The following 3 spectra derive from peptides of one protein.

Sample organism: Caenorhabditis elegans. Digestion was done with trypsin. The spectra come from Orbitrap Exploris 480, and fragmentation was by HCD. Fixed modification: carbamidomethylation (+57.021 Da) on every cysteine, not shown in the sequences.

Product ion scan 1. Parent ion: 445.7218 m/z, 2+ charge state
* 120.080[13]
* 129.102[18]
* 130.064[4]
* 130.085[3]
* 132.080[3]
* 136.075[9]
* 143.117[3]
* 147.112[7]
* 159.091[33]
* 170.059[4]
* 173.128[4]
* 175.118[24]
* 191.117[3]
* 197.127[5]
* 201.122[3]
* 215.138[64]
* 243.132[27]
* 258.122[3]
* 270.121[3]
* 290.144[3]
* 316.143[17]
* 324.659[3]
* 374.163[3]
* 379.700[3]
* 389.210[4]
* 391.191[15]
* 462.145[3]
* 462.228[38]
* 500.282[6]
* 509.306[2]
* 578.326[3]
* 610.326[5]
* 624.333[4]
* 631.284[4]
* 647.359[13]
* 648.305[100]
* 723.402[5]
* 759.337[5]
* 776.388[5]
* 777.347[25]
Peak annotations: y1 175.118, y2 290.144, y3 391.191, y4 462.228, y5 648.305, y5++ 324.659, y6 777.347, b2 243.132, y3-NH3 374.163, y5-NH3 631.284, y5-NH3++ 316.143, y6-H2O 759.337, a2 215.138, WA internal 258.122, W immonium 159.091
ID: LEWATDR - 99%

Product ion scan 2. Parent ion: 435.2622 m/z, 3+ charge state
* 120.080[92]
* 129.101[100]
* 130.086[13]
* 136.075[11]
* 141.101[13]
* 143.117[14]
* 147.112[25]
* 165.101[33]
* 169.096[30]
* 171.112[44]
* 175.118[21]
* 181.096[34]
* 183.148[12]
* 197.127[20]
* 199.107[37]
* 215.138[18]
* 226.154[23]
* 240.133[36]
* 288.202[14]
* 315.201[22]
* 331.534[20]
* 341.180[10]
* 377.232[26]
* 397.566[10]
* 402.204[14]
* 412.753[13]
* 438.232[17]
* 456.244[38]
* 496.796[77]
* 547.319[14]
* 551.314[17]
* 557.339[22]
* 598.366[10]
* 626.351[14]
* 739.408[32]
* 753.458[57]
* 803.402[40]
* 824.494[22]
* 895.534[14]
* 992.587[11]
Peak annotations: y1 147.112, y3 315.201, y5 557.339, y7 753.458, y7++ 377.232, y8 824.494, y8++ 412.753, y9 895.534, y10 992.587, y10++ 496.796, y10+++ 331.534, y11++ 547.319, y12+++ 397.566, b6 551.314, y1-H2O 129.101, y1-NH3 130.086, a2 183.148, PAA internal 240.133, TPAA internal 341.180, PTPAA internal 438.232
ID: IPTPAAPVNKPAK - 99%

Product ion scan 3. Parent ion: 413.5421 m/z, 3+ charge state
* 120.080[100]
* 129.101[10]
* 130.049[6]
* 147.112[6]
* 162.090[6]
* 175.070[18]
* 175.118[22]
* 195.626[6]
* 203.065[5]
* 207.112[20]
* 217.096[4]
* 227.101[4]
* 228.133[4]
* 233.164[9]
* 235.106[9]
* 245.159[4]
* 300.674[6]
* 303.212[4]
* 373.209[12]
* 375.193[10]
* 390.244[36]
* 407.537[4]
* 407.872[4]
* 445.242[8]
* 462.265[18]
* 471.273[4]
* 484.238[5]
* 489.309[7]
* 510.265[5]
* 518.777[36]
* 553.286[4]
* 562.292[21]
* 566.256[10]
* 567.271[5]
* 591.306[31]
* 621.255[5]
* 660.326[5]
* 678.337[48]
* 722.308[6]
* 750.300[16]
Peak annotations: y1 175.118, y2 303.212, y3 390.244, y3++ 195.626, y4 489.309, y4++ 245.159, y7++ 445.242, y8++ 518.777, y9++ 562.292, b2 203.065, b5 621.255, b6 750.300, y5-H2O++ 300.674, y8-NH3++ 510.265, y9-H2O++ 553.286, a2 175.070, a6 722.308, precursor-H2O+++ 407.537, SF-CO internal 207.112, SF-H2O internal 217.096, SF internal 235.106, F immonium 120.080, precursor-H2O+++ 13C 407.872
ID: DSFRDEVSKR - 99%

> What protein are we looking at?
Sjogren's syndrome/scleroderma autoantigen 1 (Autoantigen p27) (CELE_Y39A1A.3, G5EEN7).

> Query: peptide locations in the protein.
DSFRDEVSKR (51-60), IPTPAAPVNKPAK (125-137), LEWATDR (176-182).

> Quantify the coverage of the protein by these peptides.
Coverage 14% (30/211 residues).